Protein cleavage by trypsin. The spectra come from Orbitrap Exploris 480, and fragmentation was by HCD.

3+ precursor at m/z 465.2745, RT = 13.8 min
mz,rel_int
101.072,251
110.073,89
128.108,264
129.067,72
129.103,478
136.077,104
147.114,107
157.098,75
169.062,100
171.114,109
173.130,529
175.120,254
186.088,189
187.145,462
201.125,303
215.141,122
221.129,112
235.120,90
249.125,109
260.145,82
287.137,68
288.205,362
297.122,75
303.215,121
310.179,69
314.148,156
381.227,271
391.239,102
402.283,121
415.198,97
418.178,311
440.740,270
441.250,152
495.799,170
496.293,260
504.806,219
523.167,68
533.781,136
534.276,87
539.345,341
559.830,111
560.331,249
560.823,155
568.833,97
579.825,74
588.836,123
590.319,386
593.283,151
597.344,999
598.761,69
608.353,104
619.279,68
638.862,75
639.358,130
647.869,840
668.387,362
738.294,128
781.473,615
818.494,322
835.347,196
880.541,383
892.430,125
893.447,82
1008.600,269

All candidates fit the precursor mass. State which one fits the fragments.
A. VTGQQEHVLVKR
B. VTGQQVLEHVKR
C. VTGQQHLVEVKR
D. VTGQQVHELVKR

VTGQQVLEHVKR, labeled B.

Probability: 0.90
Peak annotations:
imm(Q): 101.072
imm(H): 110.073
a2: 173.130
y1: 175.120
int. GQ: 186.088
b2: 201.125
int. TGQ: 287.137
y2: 303.215
int. GQQ: 314.148
y6++: 391.239
y3: 402.283
int. TGQQ: 415.198
y8-H2O++: 495.799
y8-NH3++: 496.293
y8++: 504.806
y4: 539.345
y9-H2O++: 559.830
y9++: 568.833
y10-NH3++: 588.836
y10++: 597.344
y11-H2O++: 638.862
y11-NH3++: 639.358
y11++: 647.869
y5: 668.387
y6: 781.473
y7: 880.541
y8: 1008.600